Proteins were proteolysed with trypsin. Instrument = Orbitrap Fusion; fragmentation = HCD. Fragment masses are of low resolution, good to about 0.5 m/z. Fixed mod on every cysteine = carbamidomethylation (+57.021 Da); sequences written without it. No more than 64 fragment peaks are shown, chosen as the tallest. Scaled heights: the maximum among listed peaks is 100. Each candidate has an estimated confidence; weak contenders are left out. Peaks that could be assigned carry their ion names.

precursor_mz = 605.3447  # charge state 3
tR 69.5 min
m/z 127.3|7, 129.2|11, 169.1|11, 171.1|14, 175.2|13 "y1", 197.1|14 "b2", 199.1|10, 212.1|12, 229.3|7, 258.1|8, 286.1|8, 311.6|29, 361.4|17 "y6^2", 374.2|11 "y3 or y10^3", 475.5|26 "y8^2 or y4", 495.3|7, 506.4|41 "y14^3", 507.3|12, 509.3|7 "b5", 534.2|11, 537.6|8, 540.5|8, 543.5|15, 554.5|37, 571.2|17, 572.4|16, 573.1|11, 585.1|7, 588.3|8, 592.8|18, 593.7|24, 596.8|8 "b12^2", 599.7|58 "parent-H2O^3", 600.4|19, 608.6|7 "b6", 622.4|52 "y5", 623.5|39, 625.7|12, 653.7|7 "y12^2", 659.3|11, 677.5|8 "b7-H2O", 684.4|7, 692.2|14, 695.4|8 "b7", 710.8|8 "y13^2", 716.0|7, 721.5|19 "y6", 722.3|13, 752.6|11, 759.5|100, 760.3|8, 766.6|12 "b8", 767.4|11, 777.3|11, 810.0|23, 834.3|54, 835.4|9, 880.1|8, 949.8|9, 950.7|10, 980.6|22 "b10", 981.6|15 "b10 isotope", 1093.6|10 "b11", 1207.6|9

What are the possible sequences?
VPTPNVSAVDLVFTAKR
Confidence: 0.99
Other possibilities: none found